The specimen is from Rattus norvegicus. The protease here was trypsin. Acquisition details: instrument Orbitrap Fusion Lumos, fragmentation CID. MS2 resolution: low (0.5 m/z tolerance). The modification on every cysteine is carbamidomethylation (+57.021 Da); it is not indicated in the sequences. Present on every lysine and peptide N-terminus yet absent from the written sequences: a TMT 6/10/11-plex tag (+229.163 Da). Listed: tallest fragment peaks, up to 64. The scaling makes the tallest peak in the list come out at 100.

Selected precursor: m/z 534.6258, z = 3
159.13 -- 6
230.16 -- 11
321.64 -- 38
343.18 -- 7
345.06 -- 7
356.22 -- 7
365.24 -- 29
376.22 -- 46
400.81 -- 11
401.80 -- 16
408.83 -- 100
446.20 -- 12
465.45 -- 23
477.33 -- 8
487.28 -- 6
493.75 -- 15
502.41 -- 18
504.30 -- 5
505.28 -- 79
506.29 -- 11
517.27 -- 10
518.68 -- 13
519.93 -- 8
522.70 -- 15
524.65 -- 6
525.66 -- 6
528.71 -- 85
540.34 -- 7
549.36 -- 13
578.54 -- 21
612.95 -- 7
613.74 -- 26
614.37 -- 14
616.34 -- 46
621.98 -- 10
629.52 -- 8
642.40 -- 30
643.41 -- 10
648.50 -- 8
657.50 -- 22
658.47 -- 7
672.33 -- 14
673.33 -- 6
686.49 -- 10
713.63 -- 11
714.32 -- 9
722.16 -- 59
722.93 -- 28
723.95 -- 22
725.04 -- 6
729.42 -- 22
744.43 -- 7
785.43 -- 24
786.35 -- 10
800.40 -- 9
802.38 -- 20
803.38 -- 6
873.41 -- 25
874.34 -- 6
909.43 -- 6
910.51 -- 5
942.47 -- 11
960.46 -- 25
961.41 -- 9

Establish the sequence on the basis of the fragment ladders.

The precursor ion (m/z 534.6258, charge 3+) has a neutral mass of 1600.856 Da.

y ladder, read from the C-terminal end, beginning with water plus a proton (19.018):
y1 376.22: +357.20 = K(+229.16)
y2 505.28: +129.06 = E
y3 642.40: +137.12 = H
y4 729.42: +87.02 = S
y5 800.40: +70.98 = A
Mass difference, last y ion to MH+: 801.46 = a stretch of undetermined residues

b ladder (N-terminus first), start = proton (1.007):
b1 345.06: +344.05 = D with the terminal +229.16
b3 517.27: +172.21 = possibly A + T, or D + G (order not shown)
b4 616.34: +99.07 = V
b5 802.38: +186.04 = W
b6 873.41: +71.03 = A
b7 960.46: +87.05 = S
From: last b ion; to: whole peptide (MH+ - H2O); difference: 623.39 = a stretch of undetermined residues

Sequence with mass gaps: D[172.21]VWASHEK.

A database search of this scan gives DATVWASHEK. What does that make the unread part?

Gap 172.21 -> AT (172.085)
The peptide's calculated mass is 1600.862 Da.

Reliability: very strong, 99%
Fragment assignments: 159.13 Imm-W, 321.64 y3²⁺, 345.06 b1, 365.24 y4²⁺, 376.22 y1, 400.81 y5²⁺, 401.80 b5²⁺, 487.28 y2-H2O, 493.75 y6²⁺, 505.28 y2, 506.29 y2+i, 517.27 b3, 528.71 prec-H2O³⁺, 540.34 b8-H2O²⁺, 549.36 b8²⁺, 613.74 b9²⁺, 616.34 b4, 629.52 y9²⁺, 642.40 y3, 643.41 y3+i, 729.42 y4, 800.40 y5, 802.38 b5, 803.38 b5+i, 873.41 b6, 874.34 b6+i, 942.47 b7-H2O, 960.46 b7, 961.41 b7+i